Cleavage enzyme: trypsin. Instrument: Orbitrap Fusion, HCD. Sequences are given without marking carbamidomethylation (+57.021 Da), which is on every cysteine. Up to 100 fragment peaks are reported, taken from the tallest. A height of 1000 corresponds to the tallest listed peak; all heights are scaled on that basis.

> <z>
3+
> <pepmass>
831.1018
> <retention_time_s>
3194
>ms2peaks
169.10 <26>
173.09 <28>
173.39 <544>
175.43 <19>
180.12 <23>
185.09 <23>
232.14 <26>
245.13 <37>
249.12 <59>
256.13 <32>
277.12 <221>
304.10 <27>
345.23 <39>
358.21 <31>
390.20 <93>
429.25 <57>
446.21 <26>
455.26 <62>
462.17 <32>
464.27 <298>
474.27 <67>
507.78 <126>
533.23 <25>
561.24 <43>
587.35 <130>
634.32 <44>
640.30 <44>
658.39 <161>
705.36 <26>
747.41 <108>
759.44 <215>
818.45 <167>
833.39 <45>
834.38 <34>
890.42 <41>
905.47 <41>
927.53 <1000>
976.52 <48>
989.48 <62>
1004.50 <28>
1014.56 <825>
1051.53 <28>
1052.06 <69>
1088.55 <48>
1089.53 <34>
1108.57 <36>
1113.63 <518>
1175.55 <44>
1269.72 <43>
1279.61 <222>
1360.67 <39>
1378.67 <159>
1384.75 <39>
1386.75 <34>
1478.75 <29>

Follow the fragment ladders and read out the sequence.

Precursor m/z = 831.1018, charge = 3+, neutral mass = 2490.284 Da.

y series, C-terminal end first, starting from the mass of water plus a proton (19.018):
y2 232.14: +213.12 = tentatively G + R, or N + V, order unknown
y3 345.23: +113.09 = L/I
y4 474.27: +129.04 = E
y5 587.35: +113.08 = L/I
y6 658.39: +71.04 = A
y7 759.44: +101.05 = T
y9 927.53: +168.09 = tentatively A + P, order unknown
y10 1014.56: +87.03 = S
y11 1113.63: +99.07 = V
y ion 1269.72: +156.09 = tentatively R, or G + V, order unknown
y ion 1384.75: +115.03 = D
From the last y ion to the intact peptide (MH+): 1106.54 = a stretch of undetermined residues

Reading from the N-terminal end, the b series starts at a proton (1.007):
b2 277.12: +276.11 = tentatively E + F, order unknown
b3 390.20: +113.08 = L/I
b5 634.32: +244.12 = tentatively F + P, or L/I + M, order unknown
b6 747.41: +113.09 = L/I
b7 818.45: +71.04 = A
b8 905.47: +87.02 = S
b9 976.52: +71.05 = A
b ion 1279.61: +303.09 = a stretch of undetermined residues
b ion 1378.67: +99.06 = V

Joining the ladders at b 976.52 and y 1384.75: 131.03 = M
Joining the ladders at b 1279.61 and y 1269.72: 57.03 = G

Partial sequence: <276.11>L<244.12>LASAMDGVVS<168.09>TALEL<213.12>. Leu and Ile weigh the same, so both are written L.

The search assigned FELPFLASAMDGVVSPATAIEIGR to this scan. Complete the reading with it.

FE accounts for the 276.11 gap (calc. 276.111).
PF accounts for the 244.12 gap (calc. 244.121).
PA accounts for the 168.09 gap (calc. 168.090).
GR accounts for the 213.12 gap (calc. 213.123).
Total: 2490.283 Da calculated, 2490.284 Da from the precursor.

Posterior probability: 0.99
Interpreted peaks: 169.10: internal-PA; 173.09: internal-AT; 185.09: internal-SP; 232.14: y2+; 245.13: internal-PF; 249.12: a2+; 256.13: internal-SPA; 277.12: b2+; 304.10: internal-MDG; 345.23: y3+; 358.21: internal-LPF; 390.20: b3+; 429.25: internal-PFLA; 455.26: y9-H2O++; 464.27: y9++; 474.27: y4+; 507.78: y10++; 587.35: y5+; 634.32: b5+; 658.39: y6+; 747.41: b6+; 759.44: y7+; 818.45: b7+; 905.47: b8+; 927.53: y9+; 976.52: b9+; 1014.56: y10+; 1113.63: y11+; 1269.72: y13+; 1279.61: b12+; 1360.67: b13-H2O+; 1378.67: b13+; 1384.75: y14+